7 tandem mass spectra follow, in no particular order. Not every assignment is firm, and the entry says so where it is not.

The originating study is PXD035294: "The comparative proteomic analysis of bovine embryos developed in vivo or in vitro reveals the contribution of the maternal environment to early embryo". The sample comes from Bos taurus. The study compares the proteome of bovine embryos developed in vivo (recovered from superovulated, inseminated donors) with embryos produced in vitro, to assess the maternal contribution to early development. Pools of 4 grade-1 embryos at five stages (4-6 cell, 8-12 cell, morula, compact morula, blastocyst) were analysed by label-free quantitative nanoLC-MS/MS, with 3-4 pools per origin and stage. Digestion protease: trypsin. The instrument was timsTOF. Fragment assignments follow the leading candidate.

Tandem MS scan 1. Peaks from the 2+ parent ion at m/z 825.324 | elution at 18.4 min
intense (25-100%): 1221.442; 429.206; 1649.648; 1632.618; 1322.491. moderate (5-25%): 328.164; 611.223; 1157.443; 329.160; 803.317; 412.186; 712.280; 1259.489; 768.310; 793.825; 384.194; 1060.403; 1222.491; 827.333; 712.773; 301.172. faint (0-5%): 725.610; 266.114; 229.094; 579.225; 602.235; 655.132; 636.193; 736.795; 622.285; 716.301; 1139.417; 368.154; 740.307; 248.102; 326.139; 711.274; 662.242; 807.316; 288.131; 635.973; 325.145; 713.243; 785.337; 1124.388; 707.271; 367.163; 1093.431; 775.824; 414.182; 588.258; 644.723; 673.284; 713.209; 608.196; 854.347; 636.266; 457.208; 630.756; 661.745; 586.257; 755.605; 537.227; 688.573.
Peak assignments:
  457.208 y(3) +M[Oxidation]YK
  586.257 y(4) +E
  1124.388 y(8)
  1221.442 y(9) +P
  611.223 y(9)^2+
  1322.491 y(10) +T
  661.745 y(10)^2+
  711.274 y(11)^2+ +V
  768.310 y(12)^2+ +N
  229.094 b(2) +NN
  328.164 b(3) +V
  429.206 b(4) +T
  1157.443 y(9)-64
  579.225 y(9)-64^2+
  412.186 b(4)-17
  1649.648 parent
  636.193 int PDM[Dioxidation]ME
  662.242 y(10)^2+ 13C
Suggested sequence: NNVTPDM[Dioxidation]MEEM[Oxidation]YK
How sure: 0.45
Other contenders: NNVTPDMM[Dioxidation]EEM[Oxidation]YK (0.45)

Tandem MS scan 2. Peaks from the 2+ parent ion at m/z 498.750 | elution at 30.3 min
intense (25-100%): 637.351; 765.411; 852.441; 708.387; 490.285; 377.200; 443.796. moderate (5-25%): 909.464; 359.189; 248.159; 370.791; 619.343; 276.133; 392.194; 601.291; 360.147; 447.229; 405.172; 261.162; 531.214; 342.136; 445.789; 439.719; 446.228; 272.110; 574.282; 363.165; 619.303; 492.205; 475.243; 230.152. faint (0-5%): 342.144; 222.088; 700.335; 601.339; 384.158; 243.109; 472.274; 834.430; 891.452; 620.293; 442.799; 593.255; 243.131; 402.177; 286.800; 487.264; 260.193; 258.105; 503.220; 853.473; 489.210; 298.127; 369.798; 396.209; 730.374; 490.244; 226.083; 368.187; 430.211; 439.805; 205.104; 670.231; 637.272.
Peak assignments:
  248.159 y(2) +TK
  377.200 y(3) +E
  490.285 y(4) +I
  637.351 y(5) +F
  708.387 y(6) +A
  765.411 y(7) +G
  852.441 y(8) +S
  909.464 y(9) +G
  360.147 b(5)
  620.293 b(7) +FI
  359.189 y(3)-18
  472.274 y(4)-18
  619.343 y(5)-18
  834.430 y(8)-18
  891.452 y(9)-18
  446.228 y(9)-18^2+
  342.136 b(5)-18
  489.210 b(6)-18
  243.131 int IE
  276.133 int GAF
  363.165 int SGAF
Suggested sequence: SGSGAFIETK
How sure: 0.99
Mods: none

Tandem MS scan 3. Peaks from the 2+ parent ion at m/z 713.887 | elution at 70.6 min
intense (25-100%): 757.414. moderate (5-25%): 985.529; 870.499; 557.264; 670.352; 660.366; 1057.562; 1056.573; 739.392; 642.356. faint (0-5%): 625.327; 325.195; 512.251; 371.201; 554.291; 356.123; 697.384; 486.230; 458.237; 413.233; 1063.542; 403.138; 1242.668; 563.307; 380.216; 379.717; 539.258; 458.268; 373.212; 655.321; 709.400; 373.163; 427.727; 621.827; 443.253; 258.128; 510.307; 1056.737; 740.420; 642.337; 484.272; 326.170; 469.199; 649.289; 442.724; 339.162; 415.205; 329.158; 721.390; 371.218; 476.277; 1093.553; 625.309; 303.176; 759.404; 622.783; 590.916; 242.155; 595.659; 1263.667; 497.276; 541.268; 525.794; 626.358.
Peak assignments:
  476.277 y(4)
  563.307 y(5) +S
  660.366 y(6) +P
  757.414 y(7) +P
  870.499 y(8) +L
  985.529 y(9) +D
  1056.573 y(10) +A
  1242.668 y(11) +W
  621.827 y(11)^2+
  371.201 b(3) +ALW
  557.264 b(5) +AD
  670.352 b(6) +L
  458.268 y(4)-18
  642.356 y(6)-18
  739.392 y(7)-18
  484.272 y(9)-18^2+
  539.258 b(5)-18
  326.170 int DLP
  486.230 int LWAD
Suggested sequence: ALWADLPPSTISR
How sure: 0.99
Mods: none

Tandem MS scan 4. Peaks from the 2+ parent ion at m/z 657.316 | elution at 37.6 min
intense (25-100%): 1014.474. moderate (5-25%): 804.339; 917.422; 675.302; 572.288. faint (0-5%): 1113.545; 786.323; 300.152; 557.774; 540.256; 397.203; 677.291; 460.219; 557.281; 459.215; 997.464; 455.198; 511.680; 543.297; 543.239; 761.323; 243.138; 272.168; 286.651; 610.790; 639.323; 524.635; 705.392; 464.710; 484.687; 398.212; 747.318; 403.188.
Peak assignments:
  272.168 y(2) +PR
  572.288 y(4) +HY
  675.302 y(5) +C
  804.339 y(6) +E
  917.422 y(7) +I
  459.215 y(7)^2+
  1014.474 y(8) +P
  1113.545 y(9) +V
  557.281 y(9)^2+
  300.152 b(3) +AEV
  397.203 b(4) +P
  639.323 b(6) +IE
  786.323 y(6)-18
  997.464 y(8)-17
Suggested sequence: AEVPIECHYPR
How sure: 0.99
Mods: none

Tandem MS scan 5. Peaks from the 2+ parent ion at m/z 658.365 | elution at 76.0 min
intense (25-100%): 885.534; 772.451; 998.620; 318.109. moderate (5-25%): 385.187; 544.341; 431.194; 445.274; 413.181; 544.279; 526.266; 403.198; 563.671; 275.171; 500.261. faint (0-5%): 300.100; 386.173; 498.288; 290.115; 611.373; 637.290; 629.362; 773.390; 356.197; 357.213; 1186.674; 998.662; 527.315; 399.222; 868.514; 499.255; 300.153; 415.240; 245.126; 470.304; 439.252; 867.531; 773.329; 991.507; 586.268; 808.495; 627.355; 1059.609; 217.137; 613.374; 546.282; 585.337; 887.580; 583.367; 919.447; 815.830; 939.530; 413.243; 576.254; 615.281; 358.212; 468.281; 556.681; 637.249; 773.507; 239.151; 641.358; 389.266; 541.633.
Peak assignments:
  275.171 y(2) +QK
  445.274 y(4) +GL
  544.341 y(5) +V
  772.451 y(7) +LD
  885.534 y(8) +L
  998.620 y(9) +I
  1186.674 y(11) +GM
  318.109 b(3) +EGM
  431.194 b(4) +I
  544.279 b(5) +L
  527.315 y(5)-17
  641.358 y(6)-18
  867.531 y(8)-18
  868.514 y(8)-17
  585.337 y(11)-17^2+
  300.100 b(3)-18
  413.181 b(4)-18
  526.266 b(5)-18
  290.115 a(3)
  403.198 a(4)
  358.212 int MIL
Suggested sequence: EGMILLDVGLQK
How sure: 0.99
Mods: none

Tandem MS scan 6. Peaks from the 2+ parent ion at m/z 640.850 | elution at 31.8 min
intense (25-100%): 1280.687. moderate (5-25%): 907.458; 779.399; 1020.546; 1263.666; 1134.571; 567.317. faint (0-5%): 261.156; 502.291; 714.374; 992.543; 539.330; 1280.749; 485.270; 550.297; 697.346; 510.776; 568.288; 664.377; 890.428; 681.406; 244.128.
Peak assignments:
  261.156 y(2) +NK
  502.291 y(4) +QL
  714.374 y(6) +PD
  485.270 y(8)^2+ +RV
  567.317 b(5)
  664.377 b(6) +P
  779.399 b(7) +D
  907.458 b(8) +Q
  1020.546 b(9) +L
  510.776 b(9)^2+
  1134.571 b(10) +N
  244.128 y(2)-17
  697.346 y(6)-17
  550.297 b(5)-17
  890.428 b(8)-17
  539.330 a(5)
  992.543 a(9)
  1280.687 parent
Suggested sequence: PVDRVPDQLNK
How sure: 0.99
Mods: none

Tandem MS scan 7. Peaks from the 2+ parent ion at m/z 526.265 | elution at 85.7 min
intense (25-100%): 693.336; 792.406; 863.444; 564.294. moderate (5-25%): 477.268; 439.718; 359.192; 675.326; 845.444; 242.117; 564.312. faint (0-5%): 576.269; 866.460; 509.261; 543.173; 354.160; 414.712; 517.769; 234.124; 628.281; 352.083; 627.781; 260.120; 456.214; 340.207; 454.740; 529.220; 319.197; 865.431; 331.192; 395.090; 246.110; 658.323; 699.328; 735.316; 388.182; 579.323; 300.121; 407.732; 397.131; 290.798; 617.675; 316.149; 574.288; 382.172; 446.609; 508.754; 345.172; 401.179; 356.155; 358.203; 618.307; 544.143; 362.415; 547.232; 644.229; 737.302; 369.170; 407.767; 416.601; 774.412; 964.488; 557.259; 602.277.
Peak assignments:
  319.197 y(3) +TAK
  477.268 y(5) +TG
  564.294 y(6) +S
  693.336 y(7) +E
  792.406 y(8) +V
  863.444 y(9) +A
  964.488 y(10) +T
  260.120 b(3) +STA
  359.192 b(4) +V
  358.203 y(4)-18
  675.326 y(7)-18
  845.444 y(9)-18
  242.117 b(3)-18
  557.259 b(6)-18
  316.149 int VES
Suggested sequence: STAVESTGTAK
How sure: 0.99
Mods: none